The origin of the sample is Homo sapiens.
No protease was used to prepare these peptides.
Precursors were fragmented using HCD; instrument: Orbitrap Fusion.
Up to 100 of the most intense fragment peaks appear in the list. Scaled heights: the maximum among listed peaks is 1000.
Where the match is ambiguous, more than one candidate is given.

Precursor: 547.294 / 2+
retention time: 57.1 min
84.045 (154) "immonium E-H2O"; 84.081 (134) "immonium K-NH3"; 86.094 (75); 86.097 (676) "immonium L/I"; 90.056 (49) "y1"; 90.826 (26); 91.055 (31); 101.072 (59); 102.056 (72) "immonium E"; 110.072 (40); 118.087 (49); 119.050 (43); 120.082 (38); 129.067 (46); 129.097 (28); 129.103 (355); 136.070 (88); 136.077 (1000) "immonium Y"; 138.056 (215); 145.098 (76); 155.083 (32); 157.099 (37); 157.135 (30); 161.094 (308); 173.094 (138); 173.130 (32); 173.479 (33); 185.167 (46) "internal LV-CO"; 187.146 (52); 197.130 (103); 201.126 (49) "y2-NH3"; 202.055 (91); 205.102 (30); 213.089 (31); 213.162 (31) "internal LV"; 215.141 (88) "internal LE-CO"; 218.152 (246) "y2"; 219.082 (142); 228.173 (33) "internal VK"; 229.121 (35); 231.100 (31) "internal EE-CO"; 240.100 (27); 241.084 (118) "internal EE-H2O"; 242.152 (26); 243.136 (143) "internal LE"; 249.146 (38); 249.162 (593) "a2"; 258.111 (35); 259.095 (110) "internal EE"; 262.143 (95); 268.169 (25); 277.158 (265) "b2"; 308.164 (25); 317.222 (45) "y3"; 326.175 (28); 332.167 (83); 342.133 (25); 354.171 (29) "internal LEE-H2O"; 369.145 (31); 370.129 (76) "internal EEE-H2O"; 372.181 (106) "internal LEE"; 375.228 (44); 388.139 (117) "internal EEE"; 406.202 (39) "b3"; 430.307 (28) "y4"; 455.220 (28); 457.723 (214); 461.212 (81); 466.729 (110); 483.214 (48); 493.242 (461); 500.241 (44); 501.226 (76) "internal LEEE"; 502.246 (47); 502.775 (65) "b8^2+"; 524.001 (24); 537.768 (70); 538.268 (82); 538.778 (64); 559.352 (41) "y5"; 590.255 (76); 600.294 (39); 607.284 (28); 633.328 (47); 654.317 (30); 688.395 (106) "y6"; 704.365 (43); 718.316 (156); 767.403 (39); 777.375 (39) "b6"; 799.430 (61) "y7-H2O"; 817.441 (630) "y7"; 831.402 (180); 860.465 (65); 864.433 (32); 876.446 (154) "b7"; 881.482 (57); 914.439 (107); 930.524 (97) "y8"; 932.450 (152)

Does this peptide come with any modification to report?
No modifications to list.

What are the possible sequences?
YLEEELVKA (prob. 0.99)
Probable second peptide in the scan: AM(+15.99)LEEQLTAA, 2+, precursor 546.77. Ions: 161.094 -> y2, 219.082 -> b2, 262.143 -> y3, 332.167 -> b3, 375.228 -> y4, 461.212 -> b4, 590.255 -> b5, 718.316 -> b6, 831.402 -> b7, 932.450 -> b8